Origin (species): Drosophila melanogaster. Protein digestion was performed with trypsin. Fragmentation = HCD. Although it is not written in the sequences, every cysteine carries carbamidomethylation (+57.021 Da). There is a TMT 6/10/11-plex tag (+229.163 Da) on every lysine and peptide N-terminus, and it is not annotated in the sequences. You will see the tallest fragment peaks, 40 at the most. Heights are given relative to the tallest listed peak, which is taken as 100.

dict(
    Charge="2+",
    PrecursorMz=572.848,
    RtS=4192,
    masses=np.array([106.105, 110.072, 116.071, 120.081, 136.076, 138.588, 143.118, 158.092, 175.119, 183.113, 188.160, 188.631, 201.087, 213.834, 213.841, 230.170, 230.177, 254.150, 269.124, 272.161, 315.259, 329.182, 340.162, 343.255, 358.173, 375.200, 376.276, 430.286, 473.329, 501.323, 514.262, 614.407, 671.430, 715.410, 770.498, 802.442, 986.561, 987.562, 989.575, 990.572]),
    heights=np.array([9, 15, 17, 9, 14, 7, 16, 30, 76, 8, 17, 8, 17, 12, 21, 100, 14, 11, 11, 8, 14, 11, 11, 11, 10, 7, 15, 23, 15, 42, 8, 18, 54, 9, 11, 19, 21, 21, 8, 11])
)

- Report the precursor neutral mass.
  Multiplying (m/z − 1.00728) by 2 gives a neutral mass of 1143.681 Da.

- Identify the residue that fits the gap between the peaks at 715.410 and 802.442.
  The peaks are 87.032 apart, matching serine (S) with residue mass 87.032.

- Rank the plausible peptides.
  LSAIGVAER (secure, 99%)

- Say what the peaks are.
  y1-NH3+ 158.092, y1+ 175.119, internal AE 201.087, cleaved tag 230.170, internal SAI-H2O 254.150, internal SAI 272.161, a1+ 315.259, internal SAIG 329.182, b1+ 343.255, y3-NH3+ 358.173, y3+ 375.200, b2+ 430.286, a3+ 473.329, b3+ 501.323, y5-NH3+ 514.262, b4+ 614.407, b5+ 671.430, y7+ 715.410, b6+ 770.498, y8+ 802.442

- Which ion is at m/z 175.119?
  What appears at m/z 175.119 is y1+, namely the last residue (R), charge 1+.

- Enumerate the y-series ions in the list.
  y1, y3, y7 and y8.

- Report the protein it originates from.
  Putative ATP-dependent RNA helicase DHX57 (Dmel\CG1582, Q9VZ55), residues 520 to 528.

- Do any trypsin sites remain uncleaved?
  No missed sites.